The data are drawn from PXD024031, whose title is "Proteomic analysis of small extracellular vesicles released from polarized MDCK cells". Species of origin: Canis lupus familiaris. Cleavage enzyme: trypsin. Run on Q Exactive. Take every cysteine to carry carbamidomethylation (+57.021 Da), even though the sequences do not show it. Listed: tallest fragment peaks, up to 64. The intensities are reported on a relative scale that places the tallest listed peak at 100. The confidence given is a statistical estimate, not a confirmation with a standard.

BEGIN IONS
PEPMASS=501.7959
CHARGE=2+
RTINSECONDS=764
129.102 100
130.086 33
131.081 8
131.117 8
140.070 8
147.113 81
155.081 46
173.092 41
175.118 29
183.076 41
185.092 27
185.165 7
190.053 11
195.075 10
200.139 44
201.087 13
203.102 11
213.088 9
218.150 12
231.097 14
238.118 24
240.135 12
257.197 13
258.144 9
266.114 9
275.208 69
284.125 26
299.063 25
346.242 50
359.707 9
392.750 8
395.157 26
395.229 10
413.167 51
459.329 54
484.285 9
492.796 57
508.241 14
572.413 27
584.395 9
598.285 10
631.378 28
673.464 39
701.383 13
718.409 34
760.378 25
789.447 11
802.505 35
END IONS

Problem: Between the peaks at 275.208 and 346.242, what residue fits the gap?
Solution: A difference of 71.034 is observed; it matches alanine (A), residue mass 71.037.

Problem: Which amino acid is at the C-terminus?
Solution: K (lysine).

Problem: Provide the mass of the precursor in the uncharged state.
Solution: 1001.577 Da, the result of (m/z minus 1.00728) times 2.

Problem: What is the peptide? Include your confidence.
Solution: EAETLIAKK 99%

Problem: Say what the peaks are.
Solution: 129.102 = y1-18 | 130.086 = y1-17 | 147.113 = y1 | 173.092 = a2 | 183.076 = b2-18 | 200.139 = internal-AK | 201.087 = b2 | 203.102 = internal-ET-28 | 213.088 = internal-ET-18 | 231.097 = internal-ET | 257.197 = y2-18 | 275.208 = y2 | 346.242 = y3 | 392.750 = y7-18^2 | 413.167 = b4-18 | 459.329 = y4 | 572.413 = y5 | 673.464 = y6 | 802.505 = y7

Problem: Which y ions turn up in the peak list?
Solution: y1, y2, y3, y4, y5, y6 and y7.